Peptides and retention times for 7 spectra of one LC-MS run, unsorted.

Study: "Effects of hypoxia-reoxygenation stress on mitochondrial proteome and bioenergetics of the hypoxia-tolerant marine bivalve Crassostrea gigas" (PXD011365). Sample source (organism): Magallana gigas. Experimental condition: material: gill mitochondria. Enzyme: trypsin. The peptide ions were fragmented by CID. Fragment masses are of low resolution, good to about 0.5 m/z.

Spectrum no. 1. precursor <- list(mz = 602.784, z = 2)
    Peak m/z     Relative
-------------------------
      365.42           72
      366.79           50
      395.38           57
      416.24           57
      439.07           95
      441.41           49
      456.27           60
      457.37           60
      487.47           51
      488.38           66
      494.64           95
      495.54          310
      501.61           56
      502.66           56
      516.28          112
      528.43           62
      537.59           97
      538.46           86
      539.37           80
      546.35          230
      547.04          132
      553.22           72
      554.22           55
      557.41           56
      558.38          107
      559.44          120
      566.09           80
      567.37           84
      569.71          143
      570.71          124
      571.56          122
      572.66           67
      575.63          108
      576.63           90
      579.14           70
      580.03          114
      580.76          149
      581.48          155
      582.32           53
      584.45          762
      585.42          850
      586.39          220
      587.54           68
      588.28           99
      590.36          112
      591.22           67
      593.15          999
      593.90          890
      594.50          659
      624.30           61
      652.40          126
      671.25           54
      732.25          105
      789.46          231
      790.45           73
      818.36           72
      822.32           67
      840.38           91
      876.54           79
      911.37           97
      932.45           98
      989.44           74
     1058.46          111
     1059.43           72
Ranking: {"(ac)-ATNSHASEAFK": "99%"}
Ion assignments: y3 = 365.42; y7++ = 395.38; b4 = 416.24; y8++ = 439.07; y10++ = 546.35; b5 = 553.22; y5 = 581.48; y5 isotope = 582.32; parent-H2O++ = 593.90; b6 = 624.30; y6 = 652.40; y7 = 789.46; y7 isotope = 790.45; b8-H2O = 822.32; b8 = 840.38; y8 = 876.54; b9 = 911.37; b10 = 1058.46; b10 isotope = 1059.43
RT (min): 18.3

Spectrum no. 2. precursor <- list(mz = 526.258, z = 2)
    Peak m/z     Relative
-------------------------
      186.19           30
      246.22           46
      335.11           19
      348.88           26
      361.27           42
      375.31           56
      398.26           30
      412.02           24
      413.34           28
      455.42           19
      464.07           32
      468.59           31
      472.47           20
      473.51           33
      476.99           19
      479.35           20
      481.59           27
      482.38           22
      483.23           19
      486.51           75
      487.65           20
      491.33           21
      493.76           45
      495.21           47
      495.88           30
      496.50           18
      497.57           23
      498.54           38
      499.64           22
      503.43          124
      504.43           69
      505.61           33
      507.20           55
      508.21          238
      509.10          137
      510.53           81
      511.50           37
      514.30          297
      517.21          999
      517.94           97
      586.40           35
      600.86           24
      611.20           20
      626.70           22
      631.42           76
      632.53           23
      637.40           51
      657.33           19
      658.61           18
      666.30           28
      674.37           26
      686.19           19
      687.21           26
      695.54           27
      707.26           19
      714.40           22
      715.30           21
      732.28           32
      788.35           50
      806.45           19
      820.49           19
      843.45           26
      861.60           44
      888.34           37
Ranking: {"QTGQEFDVK": "99%"}
Ion assignments: y2 = 246.22; y3 = 361.27; b4-NH3 = 398.26; y4-NH3 = 491.33; y4 = 508.21; parent-H2O++ = 517.21; y5 = 637.40; b6-NH3 = 674.37; b7-H2O = 788.35; b8-NH3 = 888.34
RT (min): 22.9

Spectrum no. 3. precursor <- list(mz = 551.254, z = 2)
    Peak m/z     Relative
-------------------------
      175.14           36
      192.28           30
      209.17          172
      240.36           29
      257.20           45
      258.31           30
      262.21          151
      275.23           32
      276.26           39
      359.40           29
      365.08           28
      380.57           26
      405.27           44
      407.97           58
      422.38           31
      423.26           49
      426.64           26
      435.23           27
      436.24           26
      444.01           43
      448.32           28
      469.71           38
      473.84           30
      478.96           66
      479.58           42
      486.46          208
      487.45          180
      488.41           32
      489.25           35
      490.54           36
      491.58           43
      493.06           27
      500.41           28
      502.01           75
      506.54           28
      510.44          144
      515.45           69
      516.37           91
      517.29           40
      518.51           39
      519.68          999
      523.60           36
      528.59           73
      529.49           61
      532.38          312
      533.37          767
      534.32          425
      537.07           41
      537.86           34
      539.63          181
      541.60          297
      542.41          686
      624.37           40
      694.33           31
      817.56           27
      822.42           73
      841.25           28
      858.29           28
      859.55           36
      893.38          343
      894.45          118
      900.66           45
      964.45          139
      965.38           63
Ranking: {"HAAQSEM(ox)SPK": "99%"}
Ion assignments: b2 = 209.17; b3-H2O = 262.21; parent-H2O++ = 542.41; b6 = 624.37; y6 = 694.33; y7 = 822.42; b8-NH3 = 841.25; b8 = 858.29; y8 = 893.38; y8 isotope = 894.45; y9 = 964.45; y9 isotope = 965.38
RT (min): 4.2

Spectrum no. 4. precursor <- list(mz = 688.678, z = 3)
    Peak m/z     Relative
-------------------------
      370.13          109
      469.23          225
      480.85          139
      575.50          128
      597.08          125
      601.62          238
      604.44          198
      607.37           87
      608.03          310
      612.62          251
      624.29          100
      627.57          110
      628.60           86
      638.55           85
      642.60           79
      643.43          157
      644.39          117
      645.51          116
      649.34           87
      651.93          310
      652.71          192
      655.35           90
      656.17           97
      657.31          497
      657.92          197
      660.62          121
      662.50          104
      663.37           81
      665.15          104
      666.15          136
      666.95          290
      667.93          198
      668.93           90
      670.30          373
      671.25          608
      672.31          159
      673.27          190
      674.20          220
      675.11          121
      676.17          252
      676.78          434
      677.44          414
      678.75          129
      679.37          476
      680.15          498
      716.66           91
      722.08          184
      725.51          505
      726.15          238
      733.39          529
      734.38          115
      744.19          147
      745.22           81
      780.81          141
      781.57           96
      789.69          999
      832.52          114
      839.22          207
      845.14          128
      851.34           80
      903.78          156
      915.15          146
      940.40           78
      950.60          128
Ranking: {"EEEVQFTLQKVEEEGAAK": "99%"}
Ion assignments: b3-H2O = 370.13; b4-H2O = 469.23; y9++ = 480.85; y11++ = 601.62; y6 = 604.44; b10-H2O++ = 608.03; y12-H2O++ = 642.60; y12++ = 651.93; y13++ = 725.51; y7 = 733.39; y7 isotope = 734.38; y14++ = 789.69; y8 = 832.52; y15++ = 839.22; y16++ = 903.78
RT (min): 56.7

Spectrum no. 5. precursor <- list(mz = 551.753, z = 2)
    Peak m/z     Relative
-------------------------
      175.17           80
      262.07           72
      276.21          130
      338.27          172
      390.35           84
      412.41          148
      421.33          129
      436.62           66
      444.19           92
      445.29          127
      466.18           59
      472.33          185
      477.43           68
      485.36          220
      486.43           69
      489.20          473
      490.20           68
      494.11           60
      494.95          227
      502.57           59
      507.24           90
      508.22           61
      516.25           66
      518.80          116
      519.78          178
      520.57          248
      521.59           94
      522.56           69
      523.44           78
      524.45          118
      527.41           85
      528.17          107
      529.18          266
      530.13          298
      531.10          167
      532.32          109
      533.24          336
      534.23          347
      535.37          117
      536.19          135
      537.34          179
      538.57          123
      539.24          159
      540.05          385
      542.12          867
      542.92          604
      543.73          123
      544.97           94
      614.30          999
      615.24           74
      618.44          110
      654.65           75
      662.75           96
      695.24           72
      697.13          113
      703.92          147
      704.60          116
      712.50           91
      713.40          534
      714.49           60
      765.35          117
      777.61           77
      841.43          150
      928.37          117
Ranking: {"GGFQVEM(ox)YR": "99%"}
Ion assignments: y1 = 175.17; b3 = 262.07; y2 = 338.27; b4 = 390.35; y6++ = 421.33; b5-NH3 = 472.33; y3 = 485.36; y3 isotope = 486.43; b5 = 489.20; b5 isotope = 490.20; y7++ = 494.95; y8++ = 523.44; y4 = 614.30; y4 isotope = 615.24; b6 = 618.44; y5 = 713.40; y5 isotope = 714.49; b7 = 765.35; y6 = 841.43; b8 = 928.37
RT (min): 36.0

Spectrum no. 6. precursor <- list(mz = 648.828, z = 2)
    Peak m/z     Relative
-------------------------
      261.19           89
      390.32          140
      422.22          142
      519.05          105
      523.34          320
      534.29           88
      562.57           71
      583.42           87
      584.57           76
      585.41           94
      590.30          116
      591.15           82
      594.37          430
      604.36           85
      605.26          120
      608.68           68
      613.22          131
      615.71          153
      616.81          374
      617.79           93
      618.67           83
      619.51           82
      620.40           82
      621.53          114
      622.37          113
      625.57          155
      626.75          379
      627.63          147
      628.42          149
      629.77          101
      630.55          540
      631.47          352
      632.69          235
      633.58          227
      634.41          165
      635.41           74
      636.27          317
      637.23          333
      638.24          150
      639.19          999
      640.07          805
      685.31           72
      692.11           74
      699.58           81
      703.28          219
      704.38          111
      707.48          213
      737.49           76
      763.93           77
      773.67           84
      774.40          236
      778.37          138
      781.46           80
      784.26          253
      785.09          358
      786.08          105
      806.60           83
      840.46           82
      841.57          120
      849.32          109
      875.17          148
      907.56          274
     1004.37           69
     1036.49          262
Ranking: {"M(ox)LEEAIATFQK": "99%"}
Ion assignments: b2 = 261.19; y3 = 422.22; y9++ or b4 = 519.05; y4 = 523.34; b5 = 590.30; y5 = 594.37; b6-H2O = 685.31; b6 = 703.28; b6 isotope = 704.38; y6 = 707.48; b7 = 774.40; y7 = 778.37; y8 = 907.56; b9-H2O = 1004.37; y9 = 1036.49
RT (min): 48.5

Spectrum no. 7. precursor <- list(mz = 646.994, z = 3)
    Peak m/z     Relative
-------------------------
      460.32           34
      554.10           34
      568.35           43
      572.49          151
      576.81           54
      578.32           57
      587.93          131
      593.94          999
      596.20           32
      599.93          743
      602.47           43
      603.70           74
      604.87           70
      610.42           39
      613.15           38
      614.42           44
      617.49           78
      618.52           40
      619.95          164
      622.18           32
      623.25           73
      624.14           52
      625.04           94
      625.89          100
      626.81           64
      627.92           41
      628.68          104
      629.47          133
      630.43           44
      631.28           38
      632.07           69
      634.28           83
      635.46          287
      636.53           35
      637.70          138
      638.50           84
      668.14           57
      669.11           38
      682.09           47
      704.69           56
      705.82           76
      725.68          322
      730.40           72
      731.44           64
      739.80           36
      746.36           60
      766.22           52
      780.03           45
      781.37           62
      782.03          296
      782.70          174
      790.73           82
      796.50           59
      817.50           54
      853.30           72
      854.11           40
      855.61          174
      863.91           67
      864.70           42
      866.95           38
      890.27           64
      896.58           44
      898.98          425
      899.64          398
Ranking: {"AASM(ox)IDEVLERVEM(ox)SVK": "99%"}
Ion assignments: y15+++ = 599.93; y12++ = 725.68; y13++ = 782.03; y14++ = 855.61; y15++ = 898.98
RT (min): 74.4